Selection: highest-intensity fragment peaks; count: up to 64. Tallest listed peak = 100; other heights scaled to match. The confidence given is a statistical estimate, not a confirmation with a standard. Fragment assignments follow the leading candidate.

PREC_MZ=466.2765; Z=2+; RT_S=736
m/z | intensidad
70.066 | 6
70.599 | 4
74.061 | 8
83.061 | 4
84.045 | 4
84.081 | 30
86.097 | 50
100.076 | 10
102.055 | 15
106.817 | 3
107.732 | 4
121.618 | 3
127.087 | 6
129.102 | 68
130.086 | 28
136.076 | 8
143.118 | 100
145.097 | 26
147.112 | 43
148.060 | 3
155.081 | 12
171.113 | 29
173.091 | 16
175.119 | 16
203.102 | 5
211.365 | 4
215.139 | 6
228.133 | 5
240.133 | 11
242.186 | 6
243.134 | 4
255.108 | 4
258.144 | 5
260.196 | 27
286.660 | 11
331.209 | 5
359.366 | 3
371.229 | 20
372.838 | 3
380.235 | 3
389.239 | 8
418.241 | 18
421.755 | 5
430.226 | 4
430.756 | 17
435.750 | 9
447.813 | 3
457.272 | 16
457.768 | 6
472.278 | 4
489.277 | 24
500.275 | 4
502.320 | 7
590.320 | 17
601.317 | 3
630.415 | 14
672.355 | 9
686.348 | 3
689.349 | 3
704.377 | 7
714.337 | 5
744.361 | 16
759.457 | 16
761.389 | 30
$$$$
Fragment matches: 147.112 = y1 +K, 260.196 = y2 +L, 389.239 = y3 +E, 502.320 = y4 +I, 630.415 = y5 +K, 759.457 = y6 +E, 380.235 = y6(2+), 430.756 = y7(2+) +T, 173.091 = b2 +AT, 430.226 = b4 +EK, 672.355 = b6 +IE, 129.102 = y1-18, 130.086 = y1-17, 242.186 = y2-18, 371.229 = y3-18, 421.755 = y7-18(2+), 155.081 = b2-18, 145.097 = a2, 457.272 = prec-18(2+), 472.278 = int(TEKI), 74.061 = T immonium, 84.045 = E-18 immonium, 84.081 = K-17 immonium, 86.097 = L/I immonium, 102.055 = E immonium
Proposed sequence: ATEKIELK
Estimated probability: 0.99
Alternative assignments: none
Modifications: none; Calculated mass: 930.5386 Da; Mass error: -0.2 ppm; Matched intensity: 52%; Protein: Large ribosomal subunit protein uL3 (ASPBRDRAFT_192519, A0A1L9UXM0); Position in protein: 376-383; Observed mass: 930.538 Da
Another precursor seems to contribute: GLGNTASGVR (2+), giving 171.113 = b2, 175.119 = y1, 228.133 = b3, 331.209 = y3, 418.241 = y4, 489.277 = y5, 590.320 = y6, 761.389 = y8

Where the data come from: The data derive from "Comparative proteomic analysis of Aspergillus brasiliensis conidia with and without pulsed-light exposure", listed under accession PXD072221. The biological material was derived from Aspergillus brasiliensis CBS 101740. Shotgun proteomics compared Aspergillus brasiliensis conidia exposed to a high-fluence pulsed-light treatment (xenon lamp) with untreated conidia, to assess molecular alterations such as oxidative damage. Four biological replicates per condition, label-free. Recorded for this sample: strain: CBS 101740; material: conidia; treatment: pulsed light; dose: 1.24 J/cm2. Protease used: trypsin. Spectra from Q Exactive HF.